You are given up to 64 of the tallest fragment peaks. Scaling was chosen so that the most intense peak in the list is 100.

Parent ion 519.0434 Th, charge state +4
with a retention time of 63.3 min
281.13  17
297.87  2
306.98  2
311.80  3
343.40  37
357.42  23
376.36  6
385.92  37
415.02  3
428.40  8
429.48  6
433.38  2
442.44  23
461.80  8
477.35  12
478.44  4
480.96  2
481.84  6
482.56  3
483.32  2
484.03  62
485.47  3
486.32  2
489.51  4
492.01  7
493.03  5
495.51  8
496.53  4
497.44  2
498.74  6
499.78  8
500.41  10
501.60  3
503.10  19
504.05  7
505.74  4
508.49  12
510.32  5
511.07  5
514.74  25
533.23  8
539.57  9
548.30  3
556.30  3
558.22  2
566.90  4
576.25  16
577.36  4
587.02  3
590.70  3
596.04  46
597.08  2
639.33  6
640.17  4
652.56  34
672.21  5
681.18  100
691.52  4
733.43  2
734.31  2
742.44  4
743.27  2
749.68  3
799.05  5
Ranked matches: {"[TMT6plex]-VSC[Carbamidomethyl]HGLLDRDTLTK[TMT6plex]": "99%"}
Formula: C83[13C]8H155N23[15N]2O27S | Intensity explained: 54% | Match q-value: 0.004 | From protein: Copine-6 (Cpne6, Q9Z140) | Location: 26-39 | Taxon: Mus musculus | Observed mass: 2072.144 Da | Order not fixed by the main ion series: V1-C3, D8-D10
Peak labels:
| m/z | ion |
|---|---|
| 357.42 | b4^2+ |
| 376.36 | y1 |
| 385.92 | b5^2+ |
| 442.44 | b6^2+ |
| 461.80 | b10^3+ |
| 477.35 | y2 |
| 478.44 | y2 M+1 |
| 495.51 | b11^3+ |
| 500.41 | y11^3+ |
| 514.74 | prec-18^4+ |
| 539.57 | y7^2+ |
| 576.25 | b3 |
| 577.36 | b3 M+1 |
| 596.04 | y8^2+ |
| 652.56 | y9^2+ |
| 681.18 | y10^2+ |
| 691.52 | y4 |

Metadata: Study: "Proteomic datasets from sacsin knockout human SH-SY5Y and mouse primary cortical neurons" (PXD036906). The sample was prepared from Mus musculus. Enzymatic digestion was performed using trypsin. How were the ions fragmented? By CID. MS2 resolution: low (0.5 m/z tolerance).